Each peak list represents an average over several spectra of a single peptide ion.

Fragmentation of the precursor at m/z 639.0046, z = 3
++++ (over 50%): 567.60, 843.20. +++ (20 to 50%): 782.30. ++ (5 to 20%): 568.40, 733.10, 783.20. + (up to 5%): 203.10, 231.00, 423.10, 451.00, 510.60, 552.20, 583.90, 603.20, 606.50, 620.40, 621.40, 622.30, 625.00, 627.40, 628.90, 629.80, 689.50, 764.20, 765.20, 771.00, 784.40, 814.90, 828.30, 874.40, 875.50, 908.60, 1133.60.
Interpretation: VMGYSEDPRPLLAPELK - very high, 99%
Modifications: none | Formula: C86H139N21O26S | Calculated monoisotopic mass: 1913.9921 Da | Explained intensity: 81% | Backbone bonds with an ion: 5 of 16 | Protein's organism: Rattus norvegicus
What each peak is:
m/z 567.60: y10^2+
m/z 733.10: y13^2+
m/z 782.30: b7
m/z 814.90: y14^2+
m/z 843.20: y15^2+
m/z 908.60: y16^2+
m/z 1133.60: y10

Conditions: Derived from Rattus norvegicus. Method used for fragmentation: CID. Fragments were measured at unit resolution, so match them within 0.5 m/z.